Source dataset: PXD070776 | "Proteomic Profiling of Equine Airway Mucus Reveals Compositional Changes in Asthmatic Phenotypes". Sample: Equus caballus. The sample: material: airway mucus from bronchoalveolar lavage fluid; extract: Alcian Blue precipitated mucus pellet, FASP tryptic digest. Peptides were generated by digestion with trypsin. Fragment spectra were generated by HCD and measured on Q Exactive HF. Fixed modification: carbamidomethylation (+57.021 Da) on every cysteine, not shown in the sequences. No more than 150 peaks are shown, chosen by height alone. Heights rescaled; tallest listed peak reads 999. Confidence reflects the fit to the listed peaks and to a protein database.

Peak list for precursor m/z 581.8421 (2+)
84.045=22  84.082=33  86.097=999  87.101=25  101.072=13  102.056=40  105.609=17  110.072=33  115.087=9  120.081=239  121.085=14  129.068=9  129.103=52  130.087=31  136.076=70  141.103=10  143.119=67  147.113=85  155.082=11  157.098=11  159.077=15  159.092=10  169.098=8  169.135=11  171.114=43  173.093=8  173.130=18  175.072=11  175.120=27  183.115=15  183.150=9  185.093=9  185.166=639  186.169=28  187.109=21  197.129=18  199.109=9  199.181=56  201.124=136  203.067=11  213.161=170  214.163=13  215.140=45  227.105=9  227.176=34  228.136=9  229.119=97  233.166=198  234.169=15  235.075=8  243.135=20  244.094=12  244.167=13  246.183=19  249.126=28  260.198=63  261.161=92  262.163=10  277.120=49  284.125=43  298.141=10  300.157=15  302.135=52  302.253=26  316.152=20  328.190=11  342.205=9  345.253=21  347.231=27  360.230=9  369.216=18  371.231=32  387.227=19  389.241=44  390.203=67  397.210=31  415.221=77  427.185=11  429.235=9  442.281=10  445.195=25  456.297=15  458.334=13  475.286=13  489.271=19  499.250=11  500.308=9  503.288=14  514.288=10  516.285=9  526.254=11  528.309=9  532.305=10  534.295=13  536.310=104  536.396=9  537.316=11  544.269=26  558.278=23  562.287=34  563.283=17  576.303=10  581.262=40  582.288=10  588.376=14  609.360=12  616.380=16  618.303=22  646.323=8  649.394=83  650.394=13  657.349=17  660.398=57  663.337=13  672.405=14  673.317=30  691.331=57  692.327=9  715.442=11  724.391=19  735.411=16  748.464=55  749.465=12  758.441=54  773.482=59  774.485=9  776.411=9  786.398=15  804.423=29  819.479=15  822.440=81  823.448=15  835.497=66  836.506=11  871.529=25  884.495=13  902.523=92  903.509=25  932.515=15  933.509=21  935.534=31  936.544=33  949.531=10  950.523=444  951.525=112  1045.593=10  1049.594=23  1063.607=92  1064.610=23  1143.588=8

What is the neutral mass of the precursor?
1161.670 Da = 2 × (m/z − 1.00728).

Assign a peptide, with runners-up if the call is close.
* LFEISDIVVK (99%)

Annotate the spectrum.
147.113 y1
246.183 y2
345.253 y3
458.334 y4
660.398 y6
773.482 y7
902.523 y8
1049.594 y9
261.161 b2
390.203 b3
503.288 b4
129.103 y1-H2O
130.087 y1-NH3
233.166 a2
298.141 internal ISD-H2O
316.152 internal ISD
328.190 internal DIV
415.221 internal SDIV
429.235 internal ISDI
445.195 internal EISD
84.045 Imm-E-H2O
84.082 Imm-K-NH3
86.097 Imm-L/I
102.056 Imm-E
120.081 Imm-F
87.101 Imm-L/I 13C
121.085 Imm-F 13C
234.169 a2 13C
262.163 b2 13C
774.485 y7 13C

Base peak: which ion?
The ion at m/z 86.097 is Imm-L/I, corresponding to the immonium ion of leucine or isoleucine.